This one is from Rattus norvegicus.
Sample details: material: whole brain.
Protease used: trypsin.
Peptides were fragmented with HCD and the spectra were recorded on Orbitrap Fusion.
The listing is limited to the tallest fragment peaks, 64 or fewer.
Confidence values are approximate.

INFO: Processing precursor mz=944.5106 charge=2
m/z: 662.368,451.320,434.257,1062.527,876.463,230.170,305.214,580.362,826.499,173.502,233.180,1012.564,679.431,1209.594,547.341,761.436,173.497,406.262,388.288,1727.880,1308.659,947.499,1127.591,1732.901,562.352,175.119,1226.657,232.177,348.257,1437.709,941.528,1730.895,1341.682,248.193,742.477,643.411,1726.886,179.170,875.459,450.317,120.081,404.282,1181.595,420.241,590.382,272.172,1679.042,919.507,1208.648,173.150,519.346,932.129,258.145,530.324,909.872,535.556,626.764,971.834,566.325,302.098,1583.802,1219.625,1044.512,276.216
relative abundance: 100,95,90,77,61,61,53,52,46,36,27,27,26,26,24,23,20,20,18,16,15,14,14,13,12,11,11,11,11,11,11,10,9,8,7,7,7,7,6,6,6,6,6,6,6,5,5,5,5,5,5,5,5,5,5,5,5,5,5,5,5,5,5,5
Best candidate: [TMTpro]-ELDVDADFVEK[TMTpro] (99%)
Formula: C72[13C]14H136N14[15N]4O28; Backbone bonds with an ion: 10 of 10; Measured neutral mass: 1887.007 Da
Peak identities:
- 120.081: F immonium
- 302.098: internal-DAD
- 305.214: whole tag
- 406.262: a1
- 434.257: b1
- 451.320: y1
- 519.346: a2
- 547.341: b2
- 562.352: y2-H2O
- 580.362: y2
- 662.368: b3
- 679.431: y3
- 761.436: b4
- 826.499: y4
- 876.463: b5
- 919.507: a6
- 941.528: y5
- 947.499: b6
- 1012.564: y6
- 1044.512: b7-H2O
- 1062.527: b7
- 1127.591: y7
- 1181.595: a8
- 1208.648: y8-H2O
- 1209.594: b8
- 1226.657: y8
- 1308.659: b9
- 1341.682: y9
- 1437.709: b10